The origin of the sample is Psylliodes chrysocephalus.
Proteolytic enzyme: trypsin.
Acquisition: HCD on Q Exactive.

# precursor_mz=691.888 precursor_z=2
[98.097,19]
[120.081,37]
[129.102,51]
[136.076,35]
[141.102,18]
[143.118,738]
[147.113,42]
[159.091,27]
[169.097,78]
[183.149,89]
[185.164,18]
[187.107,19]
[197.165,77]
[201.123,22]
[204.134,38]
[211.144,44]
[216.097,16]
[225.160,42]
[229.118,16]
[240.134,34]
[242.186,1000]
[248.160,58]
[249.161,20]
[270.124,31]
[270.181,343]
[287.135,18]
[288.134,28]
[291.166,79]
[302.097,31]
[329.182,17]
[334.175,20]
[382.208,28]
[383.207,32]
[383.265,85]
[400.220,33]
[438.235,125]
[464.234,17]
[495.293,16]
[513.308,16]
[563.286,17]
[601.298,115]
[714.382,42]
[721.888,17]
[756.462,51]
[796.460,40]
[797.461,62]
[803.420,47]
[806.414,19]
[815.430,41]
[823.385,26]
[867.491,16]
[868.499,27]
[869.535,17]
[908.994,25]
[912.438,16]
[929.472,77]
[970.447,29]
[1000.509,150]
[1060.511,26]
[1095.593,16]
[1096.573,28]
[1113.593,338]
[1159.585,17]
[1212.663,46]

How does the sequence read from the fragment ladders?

Precursor m/z 691.888 at 2+ works out to 1381.761 Da neutral mass.

y ladder (C-terminus first), start = water + proton (19.018):
y1 147.113: +128.095 = K
y2 204.134: +57.021 = G
y3 291.166: +87.032 = S
y4 438.235: +147.069 = F
y5 601.298: +163.063 = Y
y6 714.382: +113.084 = L/I
y7 815.430: +101.048 = T
y8 929.472: +114.042 = N
y9 1000.509: +71.037 = A
y10 1113.593: +113.084 = L/I
y11 1212.663: +99.070 = V
Remainder from the last y ion to MH+: 170.11 = L/I with the terminal +57.02

b-ion ladder, read starting at the N-terminus, from a single proton (1.007):
b2 270.181: +269.174 = a gap, perhaps L/I + R
b3 383.265: +113.084 = L/I

The peptide assignment is (cam)-LVLANTLYFSGK, for which the calculated mass is 1381.761 Da. The steps do not tell L from I, so the letters chosen there are not shown by the ladders.

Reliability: highly likely, 85%
Interpreted peaks: 242.186 a2 | 143.118 a1 | 270.181 b2 | 1113.593 y10 | 1000.509 y9 | 438.235 y4 | 601.298 y5 | 383.265 b3 | 291.166 y3 | 929.472 y8 | 129.102 y1-H2O | 1212.663 y11 | 714.382 y6 | 147.113 y1 | 815.430 y7 | 204.134 y2 | 120.081 Imm-F | 136.076 Imm-Y | 400.220 int. LANT | 1096.573 y10-NH3 | 187.107 y2-NH3 | 287.135 int. ANT | 329.182 int. NTL | 1095.593 y10-H2O | 216.097 int. NT | 912.438 y8-NH3